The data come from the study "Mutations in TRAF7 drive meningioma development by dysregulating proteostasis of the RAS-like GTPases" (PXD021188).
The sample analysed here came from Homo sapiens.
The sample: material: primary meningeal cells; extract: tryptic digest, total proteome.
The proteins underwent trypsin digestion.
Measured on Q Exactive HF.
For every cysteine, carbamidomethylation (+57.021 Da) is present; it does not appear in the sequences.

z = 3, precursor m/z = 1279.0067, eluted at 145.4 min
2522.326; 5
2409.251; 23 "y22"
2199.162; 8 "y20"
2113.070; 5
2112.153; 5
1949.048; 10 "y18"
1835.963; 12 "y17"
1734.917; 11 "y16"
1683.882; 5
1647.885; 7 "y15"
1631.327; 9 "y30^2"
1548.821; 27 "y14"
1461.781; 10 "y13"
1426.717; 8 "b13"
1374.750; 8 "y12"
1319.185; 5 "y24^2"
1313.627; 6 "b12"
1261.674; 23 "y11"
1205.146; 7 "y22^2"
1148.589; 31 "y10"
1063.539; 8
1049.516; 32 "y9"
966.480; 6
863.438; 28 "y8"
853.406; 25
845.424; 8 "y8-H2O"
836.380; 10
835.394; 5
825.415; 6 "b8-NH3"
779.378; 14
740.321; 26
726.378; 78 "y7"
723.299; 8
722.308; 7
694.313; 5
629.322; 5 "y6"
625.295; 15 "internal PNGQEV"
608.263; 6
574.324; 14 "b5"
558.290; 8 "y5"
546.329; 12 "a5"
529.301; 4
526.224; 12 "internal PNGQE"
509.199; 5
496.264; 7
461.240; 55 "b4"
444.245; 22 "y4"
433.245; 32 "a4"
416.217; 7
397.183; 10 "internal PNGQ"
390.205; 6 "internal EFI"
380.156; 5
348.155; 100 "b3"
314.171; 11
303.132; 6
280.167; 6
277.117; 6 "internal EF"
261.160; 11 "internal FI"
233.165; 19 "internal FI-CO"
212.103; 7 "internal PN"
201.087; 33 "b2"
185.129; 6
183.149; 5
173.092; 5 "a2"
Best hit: AEFILPNGQEVDLPISYLTSVSSLIVWHPANPAEK, secure, 99%
Mods: none
Calculated monoisotopic mass: 3833.9880 Da
Error: +2.7 ppm
Backbone bonds with an ion: 23 of 34
From protein: Microtubule-associated protein 1B (MAP1B, P46821)
Protein's organism: Homo sapiens
Measured neutral mass: 3833.998 Da
Order not shown by the fragments: A1-E2, P6-V11, P14-I15, S16-Y17, P32-K35